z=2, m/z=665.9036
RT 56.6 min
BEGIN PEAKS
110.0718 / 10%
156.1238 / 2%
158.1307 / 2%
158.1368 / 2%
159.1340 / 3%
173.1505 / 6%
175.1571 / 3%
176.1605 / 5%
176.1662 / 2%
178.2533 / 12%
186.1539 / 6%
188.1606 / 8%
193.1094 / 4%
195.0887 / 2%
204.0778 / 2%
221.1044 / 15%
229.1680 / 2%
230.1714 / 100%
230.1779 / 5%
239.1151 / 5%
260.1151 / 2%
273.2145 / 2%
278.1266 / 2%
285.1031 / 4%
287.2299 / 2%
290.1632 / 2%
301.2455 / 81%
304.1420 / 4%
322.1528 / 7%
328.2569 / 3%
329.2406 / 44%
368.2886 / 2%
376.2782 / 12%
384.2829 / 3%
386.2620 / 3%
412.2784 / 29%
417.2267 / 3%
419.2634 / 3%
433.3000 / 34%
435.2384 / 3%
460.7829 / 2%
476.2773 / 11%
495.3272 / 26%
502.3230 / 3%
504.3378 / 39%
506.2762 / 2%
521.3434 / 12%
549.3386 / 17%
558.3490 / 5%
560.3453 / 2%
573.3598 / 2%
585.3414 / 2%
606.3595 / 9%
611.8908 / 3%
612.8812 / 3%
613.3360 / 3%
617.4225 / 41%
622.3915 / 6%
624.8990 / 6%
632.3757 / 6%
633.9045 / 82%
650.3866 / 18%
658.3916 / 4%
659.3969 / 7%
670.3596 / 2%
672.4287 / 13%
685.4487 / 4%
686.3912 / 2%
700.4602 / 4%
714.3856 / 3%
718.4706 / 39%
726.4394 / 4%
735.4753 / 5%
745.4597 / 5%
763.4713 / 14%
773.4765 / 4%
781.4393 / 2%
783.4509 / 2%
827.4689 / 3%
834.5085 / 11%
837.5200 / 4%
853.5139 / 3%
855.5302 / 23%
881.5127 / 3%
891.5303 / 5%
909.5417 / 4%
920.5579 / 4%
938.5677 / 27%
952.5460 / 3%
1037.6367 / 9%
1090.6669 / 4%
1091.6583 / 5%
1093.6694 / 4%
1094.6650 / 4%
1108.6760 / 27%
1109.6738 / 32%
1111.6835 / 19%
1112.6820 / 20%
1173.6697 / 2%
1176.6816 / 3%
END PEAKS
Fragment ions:
376.2782 → y1
433.3000 → y2
504.3378 → y3
617.4225 → y4
718.4706 → y5
855.5302 → y6
329.2406 → b1
476.2773 → b2
613.3360 → b3
714.3856 → b4
827.4689 → b5
700.4602 → y5-H2O
837.5200 → y6-H2O
419.2634 → y6-H2O++
938.5677 → y7-CH4SO
412.2784 → b2-CH4SO
549.3386 → b3-CH4SO
650.3866 → b4-CH4SO
763.4713 → b5-CH4SO
834.5085 → b6-CH4SO
891.5303 → b7-CH4SO
301.2455 → a1
585.3414 → a3
686.3912 → a4
633.9045 → precursor-CH4SO++
110.0718 → imm H
230.1714 → intact tag
Candidate: [+229.1629]-VM[+15.9949]HTLAGK[+229.1629] 99%
Formula: C53[13C]8H105N13[15N]2O15S; Monoisotopic mass: 1329.7844 Da; Mass error: +6.2 ppm; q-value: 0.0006; Organism: Desulfitobacterium hafniense; Stretches of unproven order: none

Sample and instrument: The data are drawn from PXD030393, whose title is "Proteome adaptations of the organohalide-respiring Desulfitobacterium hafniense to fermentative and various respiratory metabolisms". The sample derives from Desulfitobacterium hafniense DCB-2. The sample: strain: DCB-2; material: cells; extract: OFF-Gel peptide fraction; fraction: 12. The proteins were cleaved with trypsin. Instrument: Orbitrap Fusion Lumos (fragmentation by HCD).